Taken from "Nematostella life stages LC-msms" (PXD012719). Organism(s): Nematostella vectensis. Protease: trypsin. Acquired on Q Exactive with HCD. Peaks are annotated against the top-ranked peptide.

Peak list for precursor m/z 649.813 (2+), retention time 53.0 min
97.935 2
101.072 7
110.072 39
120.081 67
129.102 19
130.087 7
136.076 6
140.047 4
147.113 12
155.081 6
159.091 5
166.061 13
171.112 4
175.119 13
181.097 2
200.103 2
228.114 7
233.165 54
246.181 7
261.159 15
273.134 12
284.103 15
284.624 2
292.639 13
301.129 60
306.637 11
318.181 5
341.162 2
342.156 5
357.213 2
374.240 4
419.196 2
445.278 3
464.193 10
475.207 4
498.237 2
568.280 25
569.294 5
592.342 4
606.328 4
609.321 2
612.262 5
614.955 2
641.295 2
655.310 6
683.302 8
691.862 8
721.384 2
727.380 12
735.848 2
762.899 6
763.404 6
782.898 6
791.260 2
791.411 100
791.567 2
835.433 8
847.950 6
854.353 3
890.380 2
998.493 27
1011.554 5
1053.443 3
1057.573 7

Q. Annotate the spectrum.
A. 147.113 is y1 +K, 246.181 is y2 +V, 374.240 is y3 +Q, 445.278 is y4 +A, 592.342 is y5 +F, 721.384 is y6 +E, 835.433 is y7 +N, 998.493 is y8 +Y, 568.280 is y9(2+) +H, 301.129 is b2 +YH, 464.193 is b3 +Y, 854.353 is b6 +NEF, 1053.443 is b8 +AQ, 129.102 is y1-18, 130.087 is y1-17, 357.213 is y3-17, 273.134 is a2, 641.295 is precursor-17(2+), 200.103 is internal AQ, 101.072 is Imm-Q, 110.072 is Imm-H, 120.081 is Imm-F, 136.076 is Imm-Y

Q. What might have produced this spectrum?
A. YHYNEFAQVK
Confidence: very high
Not ruled out: none in contention

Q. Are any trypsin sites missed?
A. Zero missed sites.

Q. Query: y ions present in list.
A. y1, y2, y3, y4, y5, y6, y7, y8 and y9.